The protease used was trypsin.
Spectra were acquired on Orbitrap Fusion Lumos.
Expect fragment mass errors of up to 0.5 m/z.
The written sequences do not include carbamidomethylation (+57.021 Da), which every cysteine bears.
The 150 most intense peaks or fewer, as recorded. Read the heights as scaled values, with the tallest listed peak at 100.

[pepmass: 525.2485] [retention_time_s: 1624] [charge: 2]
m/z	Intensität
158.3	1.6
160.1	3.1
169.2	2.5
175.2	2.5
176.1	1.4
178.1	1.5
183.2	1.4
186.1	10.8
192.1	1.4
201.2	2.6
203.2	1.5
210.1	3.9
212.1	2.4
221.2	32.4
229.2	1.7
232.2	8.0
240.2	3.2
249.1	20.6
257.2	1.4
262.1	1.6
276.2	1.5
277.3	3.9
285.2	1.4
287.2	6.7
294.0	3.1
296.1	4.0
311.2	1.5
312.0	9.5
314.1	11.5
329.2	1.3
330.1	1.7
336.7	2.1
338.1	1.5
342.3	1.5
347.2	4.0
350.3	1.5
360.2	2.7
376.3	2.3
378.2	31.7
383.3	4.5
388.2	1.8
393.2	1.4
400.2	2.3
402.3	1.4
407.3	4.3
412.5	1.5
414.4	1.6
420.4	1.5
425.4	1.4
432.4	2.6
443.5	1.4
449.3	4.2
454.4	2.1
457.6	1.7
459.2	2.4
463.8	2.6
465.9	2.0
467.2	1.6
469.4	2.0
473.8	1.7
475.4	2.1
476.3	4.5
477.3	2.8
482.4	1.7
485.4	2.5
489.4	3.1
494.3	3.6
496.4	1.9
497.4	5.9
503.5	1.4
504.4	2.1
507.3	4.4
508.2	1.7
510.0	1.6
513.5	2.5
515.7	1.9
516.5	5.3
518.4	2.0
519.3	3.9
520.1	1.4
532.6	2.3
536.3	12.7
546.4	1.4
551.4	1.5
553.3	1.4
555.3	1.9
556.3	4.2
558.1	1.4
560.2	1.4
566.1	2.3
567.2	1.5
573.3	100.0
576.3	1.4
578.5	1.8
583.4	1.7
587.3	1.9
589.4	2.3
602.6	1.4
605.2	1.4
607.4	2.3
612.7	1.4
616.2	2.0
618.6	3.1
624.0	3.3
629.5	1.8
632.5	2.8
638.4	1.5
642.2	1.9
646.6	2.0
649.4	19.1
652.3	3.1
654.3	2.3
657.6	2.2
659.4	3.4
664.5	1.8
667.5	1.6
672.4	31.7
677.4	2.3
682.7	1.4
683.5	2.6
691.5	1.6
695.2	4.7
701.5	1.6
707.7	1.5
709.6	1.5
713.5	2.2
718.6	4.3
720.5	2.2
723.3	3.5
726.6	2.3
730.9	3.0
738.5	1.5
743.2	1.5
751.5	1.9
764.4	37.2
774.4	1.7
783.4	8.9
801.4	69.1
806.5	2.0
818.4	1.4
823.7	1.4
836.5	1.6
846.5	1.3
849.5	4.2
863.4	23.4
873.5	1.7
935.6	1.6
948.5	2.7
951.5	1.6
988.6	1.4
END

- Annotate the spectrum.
  175.2: y(1) +R
232.2: y(2) +G
347.2: y(3) +D
476.3: y(4) +E
573.3: y(5) +P
672.4: y(6) +V
801.4: y(7) +E
948.5: y(8) +F
249.1: b(2) +TF
378.2: b(3) +E
654.3: y(6)-H2O
783.4: y(7)-H2O
360.2: b(3)-H2O
221.2: a(2)
449.3: a(4)

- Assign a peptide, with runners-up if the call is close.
  TFEVPEDGR (99%)

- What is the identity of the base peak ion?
  At m/z 573.3 the ion is y(5), which denotes the last 5 residues (PEDGR), charge 1+.

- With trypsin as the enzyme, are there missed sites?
  No.